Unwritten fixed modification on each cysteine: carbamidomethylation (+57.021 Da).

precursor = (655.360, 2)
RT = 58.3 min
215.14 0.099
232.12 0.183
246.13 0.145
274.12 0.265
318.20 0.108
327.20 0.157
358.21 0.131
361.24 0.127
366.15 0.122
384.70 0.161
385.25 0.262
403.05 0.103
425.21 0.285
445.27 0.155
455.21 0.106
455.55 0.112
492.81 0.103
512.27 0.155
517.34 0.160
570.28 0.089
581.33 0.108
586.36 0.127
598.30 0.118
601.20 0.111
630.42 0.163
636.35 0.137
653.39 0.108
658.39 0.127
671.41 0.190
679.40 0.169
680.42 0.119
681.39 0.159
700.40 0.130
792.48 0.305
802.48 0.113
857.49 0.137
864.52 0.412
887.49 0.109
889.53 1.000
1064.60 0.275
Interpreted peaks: {"y3+": 385.25, "y5+": 679.40, "y6+": 792.48, "y7+": 889.53, "y7++": 445.27, "b2+": 274.12, "a2+": 246.13, "FPI internal": 358.21}
Candidate: SWFPIFFPLR
Confidence in the match: high
Competing matches: none found
Mods: none
Cleavages seen: 5 of 9
Precursor neutral mass: 1308.705 Da
Peptide ends: one end was not made by the enzyme
Residues whose order the peaks leave open: S1-W2, P8-R10

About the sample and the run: Source organism: Arabidopsis thaliana. Proteins were cut into peptides with trypsin. MS instrument: maXis.